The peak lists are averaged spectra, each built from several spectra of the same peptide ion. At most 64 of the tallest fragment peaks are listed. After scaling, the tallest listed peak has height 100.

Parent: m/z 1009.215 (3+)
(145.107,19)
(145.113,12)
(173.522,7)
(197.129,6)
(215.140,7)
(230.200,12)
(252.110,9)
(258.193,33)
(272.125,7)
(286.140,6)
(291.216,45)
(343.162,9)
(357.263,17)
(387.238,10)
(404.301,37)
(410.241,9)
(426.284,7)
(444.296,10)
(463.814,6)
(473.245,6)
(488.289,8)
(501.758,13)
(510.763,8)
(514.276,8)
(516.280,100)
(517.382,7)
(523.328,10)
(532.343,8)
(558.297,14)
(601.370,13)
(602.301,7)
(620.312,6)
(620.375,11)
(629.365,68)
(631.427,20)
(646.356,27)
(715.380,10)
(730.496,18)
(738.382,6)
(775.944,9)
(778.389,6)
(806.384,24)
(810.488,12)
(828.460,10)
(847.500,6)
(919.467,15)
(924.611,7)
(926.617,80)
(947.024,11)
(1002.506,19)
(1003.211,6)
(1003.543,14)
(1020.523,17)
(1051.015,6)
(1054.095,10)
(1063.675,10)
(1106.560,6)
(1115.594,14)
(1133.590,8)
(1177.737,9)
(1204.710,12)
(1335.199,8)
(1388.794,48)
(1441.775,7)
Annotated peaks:
291.216  y1
404.301  y2
517.382  y3
631.427  y4
730.496  y5
926.617  y7
463.814  y7^2
1063.675  y8
532.343  y8^2
1177.737  y9
775.944  y12^2
947.024  y15^2
1054.095  y17^2
1335.199  y22^2
258.193  b1
357.263  b2
444.296  b3
646.356  b5
806.384  b6
919.467  b7
1020.523  b8
1133.590  b9
426.284  b3-H2O
1002.506  b8-H2O
1115.594  b9-H2O
230.200  a1
778.389  a6
1003.211  precursor-H2O^3
197.129  internal PV
215.140  internal IT
252.110  internal NH
343.162  internal LND
410.241  internal PVVN
523.328  internal PVVNI
145.107  tag ion
1003.543  precursor-H2O^3 M+1
Top hit: (+144.10)-IVSSDC(+57.02)ITILNDMEINHPVVNILK(+144.10)
Match probability: 99%
Modifications: an iTRAQ 4-plex tag on the N-terminus, carbamidomethylation on C6 and an iTRAQ 4-plex tag on K24
Elemental formula: C127[13C]6H225N33[15N]2O40S2
Share of listed intensity explained: 57%
Order taken from the database: S4-D5, L10-D12, M13-I15, P18-V19

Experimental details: Species of origin: Plasmodium falciparum. The experiment used HCD for fragmentation.